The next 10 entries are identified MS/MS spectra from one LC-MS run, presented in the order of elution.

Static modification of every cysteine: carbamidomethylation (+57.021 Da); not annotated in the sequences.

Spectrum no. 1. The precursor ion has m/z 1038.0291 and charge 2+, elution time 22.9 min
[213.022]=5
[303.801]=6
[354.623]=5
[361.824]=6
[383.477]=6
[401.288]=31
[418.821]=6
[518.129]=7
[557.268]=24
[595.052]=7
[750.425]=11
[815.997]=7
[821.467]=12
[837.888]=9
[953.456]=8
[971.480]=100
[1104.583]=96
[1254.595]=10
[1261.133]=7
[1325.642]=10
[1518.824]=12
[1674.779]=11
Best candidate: VERGDVISDGPEAPHDILR
Confidence in the match: 90%
Modifications: none
Intensity explained: 79%
Fragment ions:
- 401.29: y3
- 557.27: b5
- 750.43: y6
- 821.47: y7
- 837.89: b16^2
- 971.48: b9
- 1104.58: y10
- 1254.60: b12
- 1325.64: b13
- 1674.78: b16

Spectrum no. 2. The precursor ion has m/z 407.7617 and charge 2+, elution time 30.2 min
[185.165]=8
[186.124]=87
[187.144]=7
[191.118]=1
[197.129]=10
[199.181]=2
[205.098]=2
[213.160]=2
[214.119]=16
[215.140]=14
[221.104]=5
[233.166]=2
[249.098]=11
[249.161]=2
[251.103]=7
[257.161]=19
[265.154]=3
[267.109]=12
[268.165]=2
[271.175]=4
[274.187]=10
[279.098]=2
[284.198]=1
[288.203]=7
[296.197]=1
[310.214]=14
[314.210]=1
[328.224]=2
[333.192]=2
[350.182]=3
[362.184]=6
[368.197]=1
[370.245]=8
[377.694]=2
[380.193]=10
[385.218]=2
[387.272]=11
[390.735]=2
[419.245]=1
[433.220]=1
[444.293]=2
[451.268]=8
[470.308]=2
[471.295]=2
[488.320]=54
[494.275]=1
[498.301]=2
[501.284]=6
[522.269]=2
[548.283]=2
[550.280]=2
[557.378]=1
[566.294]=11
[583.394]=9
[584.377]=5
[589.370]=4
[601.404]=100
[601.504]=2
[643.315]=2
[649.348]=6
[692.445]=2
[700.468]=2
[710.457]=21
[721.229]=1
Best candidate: NVLTLVR
Confidence in the match: 99%
Modifications: none
Intensity explained: 69%
Fragment ions:
- 185.17: int. VL-28
- 186.12: a2
- 187.14: int. LT-28
- 197.13: int. LT-18
- 213.16: int. VL
- 214.12: b2
- 215.14: int. LT
- 257.16: y2-17
- 274.19: y2
- 296.20: int. VLT-18
- 310.21: int. LTL-18
- 314.21: int. VLT
- 328.22: int. LTL
- 370.25: y3-17
- 387.27: y3
- 470.31: y4-18
- 471.30: y4-17
- 488.32: y4
- 583.39: y5-18
- 584.38: y5-17
- 601.40: y5
- 700.47: y6

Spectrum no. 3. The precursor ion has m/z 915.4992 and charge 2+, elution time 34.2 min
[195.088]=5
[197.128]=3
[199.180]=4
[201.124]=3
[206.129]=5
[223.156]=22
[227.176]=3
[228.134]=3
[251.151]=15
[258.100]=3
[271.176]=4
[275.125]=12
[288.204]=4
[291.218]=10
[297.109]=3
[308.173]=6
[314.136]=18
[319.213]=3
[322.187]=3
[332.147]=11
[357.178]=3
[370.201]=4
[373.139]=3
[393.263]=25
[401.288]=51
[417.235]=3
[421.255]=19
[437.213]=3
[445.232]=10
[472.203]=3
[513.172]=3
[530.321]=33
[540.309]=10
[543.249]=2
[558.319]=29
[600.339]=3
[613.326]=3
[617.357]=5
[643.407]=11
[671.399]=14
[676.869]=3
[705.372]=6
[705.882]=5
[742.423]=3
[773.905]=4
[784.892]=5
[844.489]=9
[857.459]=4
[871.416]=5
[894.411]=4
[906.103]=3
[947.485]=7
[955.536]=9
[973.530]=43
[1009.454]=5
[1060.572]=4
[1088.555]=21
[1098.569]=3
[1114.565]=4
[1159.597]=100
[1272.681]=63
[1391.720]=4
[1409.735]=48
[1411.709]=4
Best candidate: LIGHHIADEQVTDILR
Confidence in the match: 99%
Modifications: none
Intensity explained: 86%
Fragment ions:
- 195.09: int. GH
- 199.18: a2
- 201.12: int. VT
- 223.16: int. HI-28
- 227.18: b2
- 228.13: int. QV
- 251.15: int. HI
- 271.18: y2-17
- 275.13: int. HH
- 288.20: y2
- 308.17: int. IGH
- 322.19: int. HIA
- 332.15: int. GHH
- 357.18: int. EQV
- 393.26: a4
- 401.29: y3
- 421.26: b4
- 437.21: int. HIAD
- 445.23: int. IGHH
- 472.20: int. DEQV
- 530.32: a5
- 540.31: b5-18
- 558.32: b5
- 600.34: y5-17
- 617.36: y5
- 643.41: a6
- 671.40: b6
- 705.37: y12^2
- 742.42: b7
- 773.91: y13^2
- 844.49: y7
- 857.46: b8
- 955.54: y8-18
- 973.53: y8
- 1088.56: y9
- 1114.57: b10
- 1159.60: y10
- 1272.68: y11
- 1391.72: y12-18
- 1409.74: y12
- 1411.71: b13-18

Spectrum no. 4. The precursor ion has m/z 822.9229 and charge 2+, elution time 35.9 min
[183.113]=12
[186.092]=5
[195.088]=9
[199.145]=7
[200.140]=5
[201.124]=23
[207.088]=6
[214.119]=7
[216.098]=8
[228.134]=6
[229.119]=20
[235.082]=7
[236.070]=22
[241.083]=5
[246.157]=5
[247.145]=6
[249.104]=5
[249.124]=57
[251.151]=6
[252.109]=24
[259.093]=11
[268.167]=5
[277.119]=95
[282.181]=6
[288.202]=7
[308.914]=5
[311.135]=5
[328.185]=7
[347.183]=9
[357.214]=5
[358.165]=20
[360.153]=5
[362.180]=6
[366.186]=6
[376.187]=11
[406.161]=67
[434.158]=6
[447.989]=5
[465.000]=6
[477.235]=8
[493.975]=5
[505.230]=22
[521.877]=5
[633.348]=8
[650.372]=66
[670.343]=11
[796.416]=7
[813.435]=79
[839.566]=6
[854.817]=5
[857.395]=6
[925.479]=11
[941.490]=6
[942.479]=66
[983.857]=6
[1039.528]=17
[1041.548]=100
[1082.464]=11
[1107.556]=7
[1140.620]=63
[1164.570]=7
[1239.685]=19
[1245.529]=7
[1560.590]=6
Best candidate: FEEVVVEYPIGHAR
Confidence in the match: 99%
Modifications: none
Intensity explained: 70%
Fragment ions:
- 195.09: int. GH
- 199.15: int. VV
- 201.12: int. EV-28
- 229.12: int. EV
- 241.08: int. EE-18
- 246.16: y2
- 249.12: a2
- 259.09: int. EE
- 268.17: int. PIG
- 277.12: b2
- 328.19: int. EVV
- 366.19: y3-17
- 406.16: b3
- 477.24: a4
- 505.23: b4
- 633.35: y6-17
- 650.37: y6
- 796.42: y7-17
- 813.44: y7
- 942.48: y8
- 1041.55: y9
- 1140.62: y10
- 1239.69: y11

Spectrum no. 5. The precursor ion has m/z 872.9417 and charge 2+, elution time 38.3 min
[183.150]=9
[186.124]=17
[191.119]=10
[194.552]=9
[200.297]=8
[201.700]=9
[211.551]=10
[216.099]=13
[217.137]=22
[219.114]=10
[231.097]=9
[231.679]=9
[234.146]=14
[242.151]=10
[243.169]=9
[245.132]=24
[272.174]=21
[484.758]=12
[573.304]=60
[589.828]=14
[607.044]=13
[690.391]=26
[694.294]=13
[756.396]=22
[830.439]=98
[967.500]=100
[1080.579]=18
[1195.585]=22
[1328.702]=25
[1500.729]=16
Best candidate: LMFASDIHGSLPATER
Confidence in the match: 90%
Modifications: none
Intensity explained: 63%
Fragment ions:
- 191.12: int. FA-28
- 217.14: a2
- 219.11: int. FA
- 231.10: int. TE
- 245.13: b2
- 573.30: y5
- 756.40: y7-17
- 830.44: y8
- 967.50: y9
- 1080.58: y10
- 1195.59: y11
- 1500.73: y14

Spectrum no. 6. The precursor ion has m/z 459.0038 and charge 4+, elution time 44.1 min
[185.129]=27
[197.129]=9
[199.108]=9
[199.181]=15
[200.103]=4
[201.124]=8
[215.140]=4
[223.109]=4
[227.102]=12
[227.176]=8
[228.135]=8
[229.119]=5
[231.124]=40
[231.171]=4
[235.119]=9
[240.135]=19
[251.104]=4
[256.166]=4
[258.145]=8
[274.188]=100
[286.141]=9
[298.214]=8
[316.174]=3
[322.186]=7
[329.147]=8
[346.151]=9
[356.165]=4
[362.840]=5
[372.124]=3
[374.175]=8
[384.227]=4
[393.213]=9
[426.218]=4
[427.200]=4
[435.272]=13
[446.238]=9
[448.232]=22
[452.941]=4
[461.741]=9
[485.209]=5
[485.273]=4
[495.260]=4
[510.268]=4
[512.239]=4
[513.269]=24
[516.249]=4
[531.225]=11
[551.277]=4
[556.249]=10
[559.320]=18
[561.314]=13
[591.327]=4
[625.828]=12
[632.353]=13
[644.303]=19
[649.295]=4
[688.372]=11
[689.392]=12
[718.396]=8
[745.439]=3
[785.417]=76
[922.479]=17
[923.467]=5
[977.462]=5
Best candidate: DGLLAIAEKHPEIGDVR
Confidence in the match: 99%
Modifications: none
Intensity explained: 40%
Fragment ions:
- 256.17: int. AIA
- 258.15: a3
- 274.19: y2
- 286.14: b3
- 298.21: int. LLA
- 393.21: y7^2
- 446.24: y4
- 461.74: y8^2
- 512.24: int. PEIGD
- 559.32: y5
- 625.83: y11^2
- 688.37: y6
- 785.42: y7
- 922.48: y8

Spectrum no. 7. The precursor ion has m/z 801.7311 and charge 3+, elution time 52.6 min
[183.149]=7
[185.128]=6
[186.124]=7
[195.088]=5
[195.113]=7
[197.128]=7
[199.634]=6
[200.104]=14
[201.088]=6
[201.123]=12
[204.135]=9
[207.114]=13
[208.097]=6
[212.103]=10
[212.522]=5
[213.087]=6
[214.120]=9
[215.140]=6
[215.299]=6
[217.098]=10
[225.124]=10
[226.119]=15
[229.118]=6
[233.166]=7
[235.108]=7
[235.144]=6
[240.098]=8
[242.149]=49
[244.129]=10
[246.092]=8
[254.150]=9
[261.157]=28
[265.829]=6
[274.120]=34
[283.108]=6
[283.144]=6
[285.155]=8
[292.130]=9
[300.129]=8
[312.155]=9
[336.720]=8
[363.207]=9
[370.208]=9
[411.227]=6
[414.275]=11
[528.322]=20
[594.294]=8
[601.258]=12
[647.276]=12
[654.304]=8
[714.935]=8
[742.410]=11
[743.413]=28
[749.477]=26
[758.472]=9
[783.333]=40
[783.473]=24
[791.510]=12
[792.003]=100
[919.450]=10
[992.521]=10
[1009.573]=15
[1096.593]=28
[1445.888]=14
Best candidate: FSGVSTGACFGHVSPEALAGGPIGK
Confidence in the match: 90%
Modifications: only the fixed ones
Intensity explained: 36%
Fragment ions:
- 186.12: y2-18
- 204.14: y2
- 207.11: a2
- 212.10: int. GGP
- 217.10: b2-18
- 226.12: int. SGV-18
- 235.11: b2
- 242.15: int. LAG
- 244.13: int. SGV
- 274.12: b3-18
- 283.14: int. AGGP
- 292.13: b3
- 411.23: int. PEAL
- 414.28: y4
- 528.32: y6
- 654.30: b13^2
- 783.47: y9
- 992.52: y11-17
- 1009.57: y11
- 1096.59: y12

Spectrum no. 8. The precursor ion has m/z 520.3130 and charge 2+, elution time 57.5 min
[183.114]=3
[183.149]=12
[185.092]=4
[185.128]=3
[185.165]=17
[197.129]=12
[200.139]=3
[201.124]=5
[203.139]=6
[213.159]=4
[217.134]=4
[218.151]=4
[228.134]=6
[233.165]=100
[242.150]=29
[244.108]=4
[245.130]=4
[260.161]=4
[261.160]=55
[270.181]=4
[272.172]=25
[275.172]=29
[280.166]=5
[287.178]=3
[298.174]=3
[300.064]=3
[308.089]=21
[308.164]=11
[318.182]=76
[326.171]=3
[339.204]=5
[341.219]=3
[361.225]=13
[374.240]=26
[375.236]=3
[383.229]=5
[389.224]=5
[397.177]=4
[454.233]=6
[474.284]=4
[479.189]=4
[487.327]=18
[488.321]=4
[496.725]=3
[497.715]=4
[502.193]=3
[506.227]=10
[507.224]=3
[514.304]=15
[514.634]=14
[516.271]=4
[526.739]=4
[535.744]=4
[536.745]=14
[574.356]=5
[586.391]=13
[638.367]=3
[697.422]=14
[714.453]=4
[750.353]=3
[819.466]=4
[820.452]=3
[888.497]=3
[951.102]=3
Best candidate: (pyro)-QTIQVIVGAK
Confidence in the match: 99%
Modifications: cyclisation to pyroglutamate on the N-terminus
Intensity explained: 23%
Fragment ions:
- 185.09: a2
- 200.14: y2-18
- 201.12: y2-17
- 218.15: y2
- 228.13: int. VGA
- 270.18: int. IVG
- 275.17: y3
- 298.17: a3
- 308.16: b3-18
- 326.17: b3
- 341.22: int. IQV
- 374.24: y4
- 454.23: b4
- 487.33: y5
- 586.39: y6
- 697.42: y7-17
- 714.45: y7

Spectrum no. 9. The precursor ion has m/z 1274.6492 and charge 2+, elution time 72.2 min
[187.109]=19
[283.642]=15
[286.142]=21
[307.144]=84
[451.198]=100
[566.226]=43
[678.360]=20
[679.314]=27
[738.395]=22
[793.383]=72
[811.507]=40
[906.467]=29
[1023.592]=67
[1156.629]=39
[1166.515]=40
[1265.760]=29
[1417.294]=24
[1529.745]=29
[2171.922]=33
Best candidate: LDGLAEHGIIHLINSGSAALDGSCK
Confidence in the match: 90%
Modifications: only the fixed ones
Intensity explained: 64%
Fragment ions:
- 286.14: b3
- 307.14: y2
- 451.20: y4
- 566.23: y5
- 679.31: y6
- 793.38: b8
- 906.47: b9
- 1156.63: b11
- 1166.52: y12
- 1529.75: y15

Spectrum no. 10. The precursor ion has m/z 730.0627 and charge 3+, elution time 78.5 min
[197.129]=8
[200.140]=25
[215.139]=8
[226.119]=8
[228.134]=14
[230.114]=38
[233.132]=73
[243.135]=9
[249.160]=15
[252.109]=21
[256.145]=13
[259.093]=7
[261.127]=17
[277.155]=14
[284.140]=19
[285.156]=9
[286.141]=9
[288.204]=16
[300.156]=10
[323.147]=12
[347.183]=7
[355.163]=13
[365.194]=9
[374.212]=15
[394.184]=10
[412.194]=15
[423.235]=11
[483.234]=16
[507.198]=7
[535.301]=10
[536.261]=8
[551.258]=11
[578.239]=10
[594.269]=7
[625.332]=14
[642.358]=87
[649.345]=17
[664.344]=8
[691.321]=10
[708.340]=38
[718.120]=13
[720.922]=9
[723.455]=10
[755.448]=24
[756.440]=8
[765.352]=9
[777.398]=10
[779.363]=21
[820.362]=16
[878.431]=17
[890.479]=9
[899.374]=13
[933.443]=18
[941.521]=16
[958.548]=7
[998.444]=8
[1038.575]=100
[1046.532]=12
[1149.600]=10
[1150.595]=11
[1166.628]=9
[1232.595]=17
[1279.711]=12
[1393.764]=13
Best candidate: M(ox)IIGNIHNLQPWLPQELR
Confidence in the match: 99%
Modifications: oxidation on M1
Intensity explained: 55%
Fragment ions:
- 197.13: b2-64
- 200.14: int. NI-28
- 215.14: int. EL-28
- 226.12: int. QP
- 228.13: int. NI
- 233.13: a2
- 243.14: int. EL
- 252.11: int. HN
- 256.15: int. PW-28
- 261.13: b2
- 284.14: int. PW
- 285.16: int. IGN
- 288.20: y2
- 355.16: int. PQE
- 365.19: int. NIH
- 374.21: b3
- 625.33: y5-17
- 642.36: y5
- 755.45: y6
- 941.52: y7
- 958.55: b9-64
- 1038.58: y8
- 1149.60: y9-17
- 1150.60: b10
- 1166.63: y9
- 1279.71: y10
- 1393.76: y11

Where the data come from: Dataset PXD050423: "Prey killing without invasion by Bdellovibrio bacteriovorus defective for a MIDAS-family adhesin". Experimental condition: organism: Escherichia coli prey with Bdellovibrio bacteriovorus predator; strain: B. bacteriovorus HD100 Δbd0875 on E. coli S17-1; material: empty bdelloplasts enriched by Percoll gradient; genotype: predator deletion of bd0875 (MIDAS adhesin). The proteins underwent trypsin digestion. Which instrument and fragmentation? Q Exactive and HCD.